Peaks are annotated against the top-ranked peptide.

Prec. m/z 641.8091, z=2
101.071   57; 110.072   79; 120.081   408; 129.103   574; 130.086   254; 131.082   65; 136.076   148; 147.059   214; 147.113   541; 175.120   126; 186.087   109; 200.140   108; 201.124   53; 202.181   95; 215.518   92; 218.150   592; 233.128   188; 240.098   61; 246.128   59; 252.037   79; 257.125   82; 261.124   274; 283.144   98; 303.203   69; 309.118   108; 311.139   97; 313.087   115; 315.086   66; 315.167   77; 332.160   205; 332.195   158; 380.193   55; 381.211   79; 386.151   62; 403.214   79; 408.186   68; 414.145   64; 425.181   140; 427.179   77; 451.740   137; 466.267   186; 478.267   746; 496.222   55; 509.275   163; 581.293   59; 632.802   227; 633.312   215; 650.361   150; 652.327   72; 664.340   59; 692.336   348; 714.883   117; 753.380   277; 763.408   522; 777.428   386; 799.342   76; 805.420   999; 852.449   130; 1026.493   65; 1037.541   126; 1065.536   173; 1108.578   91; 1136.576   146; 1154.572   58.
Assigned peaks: y1 147.113, y3 303.203, y4 466.267, y5 581.293, y6 652.327, y7 753.380, y8 852.449, y9 1026.493, b2 186.087, b3 257.125, y1-H2O 129.103, y1-NH3 130.086, b3-NH3 240.098, b4-NH3 414.145, b8-H2O 799.342, a1 101.071, prec-H2O++ 632.802, Y immonium 136.076
ID: QGAC[Propionamide]VTADYGVK (strong)
Modifications: propionamide on C4 | Elemental formula: C54H87N15O19S | Theoretical neutral mass: 1281.6023 Da | Precursor mass error: +1.0 ppm | Share of listed intensity explained: 27% | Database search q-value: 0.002 | Protein match: Lipocalin/cytosolic fatty-acid binding domain-containing protein (Esi_0053_0039, D8LPQ3) | Position in protein: 289-300 | Taxon: Ectocarpus siliculosus | Precursor neutral mass: 1281.604 Da | Order taken from the database: Q1-G2, G10-V11

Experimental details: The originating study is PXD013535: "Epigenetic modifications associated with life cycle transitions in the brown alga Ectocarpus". The sample material stems from Ectocarpus siliculosus. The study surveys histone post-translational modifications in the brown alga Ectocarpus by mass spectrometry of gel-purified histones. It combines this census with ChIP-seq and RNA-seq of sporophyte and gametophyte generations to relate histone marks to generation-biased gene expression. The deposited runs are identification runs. The protein sample was treated with trypsin for digestion. MS/MS on Q Exactive HF-X, fragmentation by HCD.